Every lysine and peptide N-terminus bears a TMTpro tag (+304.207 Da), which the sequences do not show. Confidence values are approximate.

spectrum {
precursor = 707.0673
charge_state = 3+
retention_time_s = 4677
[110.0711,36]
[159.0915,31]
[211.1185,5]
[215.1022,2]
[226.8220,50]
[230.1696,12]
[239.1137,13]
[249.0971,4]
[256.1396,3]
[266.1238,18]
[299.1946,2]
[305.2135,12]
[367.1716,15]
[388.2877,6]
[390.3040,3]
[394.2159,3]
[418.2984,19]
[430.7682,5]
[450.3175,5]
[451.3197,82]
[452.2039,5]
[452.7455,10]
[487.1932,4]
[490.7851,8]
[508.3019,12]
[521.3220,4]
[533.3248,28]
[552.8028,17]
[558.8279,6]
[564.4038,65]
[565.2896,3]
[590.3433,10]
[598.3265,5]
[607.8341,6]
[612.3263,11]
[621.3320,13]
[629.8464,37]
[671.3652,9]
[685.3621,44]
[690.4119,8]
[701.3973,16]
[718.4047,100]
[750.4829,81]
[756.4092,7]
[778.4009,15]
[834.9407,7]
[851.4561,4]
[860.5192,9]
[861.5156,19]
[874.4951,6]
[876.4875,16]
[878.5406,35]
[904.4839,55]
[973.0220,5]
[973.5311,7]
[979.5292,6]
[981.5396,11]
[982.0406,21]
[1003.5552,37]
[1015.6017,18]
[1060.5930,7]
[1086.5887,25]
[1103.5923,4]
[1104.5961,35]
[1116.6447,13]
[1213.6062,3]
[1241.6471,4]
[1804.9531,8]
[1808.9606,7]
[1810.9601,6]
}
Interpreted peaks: {"451.32": "y1", "564.40": "y2", "750.48": "y3", "878.54": "y4", "1015.60": "y5", "508.30": "y5²⁺", "1116.64": "y6", "558.83": "y6²⁺", "701.40": "y8²⁺", "851.46": "y11²⁺", "418.30": "b1", "533.32": "b2", "590.34": "b3", "718.40": "b4", "904.48": "b5", "1003.56": "b6", "1104.60": "b7", "1241.65": "b8", "621.33": "b8²⁺", "685.36": "b9²⁺", "778.40": "b10²⁺", "834.94": "b11²⁺", "861.52": "y4-NH3", "1086.59": "b7-H2O", "612.33": "b8-H2O²⁺", "390.30": "a1", "690.41": "a4", "876.49": "a5", "211.12": "int(TH-CO)", "239.11": "int(TH)", "266.12": "int(HQ)", "367.17": "int(THQ)", "452.20": "int(HQW)", "487.19": "int(DGQW)", "565.29": "int(HQWL)", "110.07": "H immonium", "159.09": "W immonium", "305.21": "whole tag"}
Rank 1: IDGQWVTHQWLK
Certainty: 0.99
Lower-ranked matches: none in contention
PTMs: only the fixed ones
Molecular formula: C87[13C]14H153N21[15N]4O24
Theoretical neutral mass: 2118.1871 Da
Intensity explained: 76%
Backbone bonds with an ion: 11 of 11
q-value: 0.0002
Neutral mass: 2118.180 Da

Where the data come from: The proteins had been digested by trypsin. Instrument for these spectra: Orbitrap Fusion Lumos.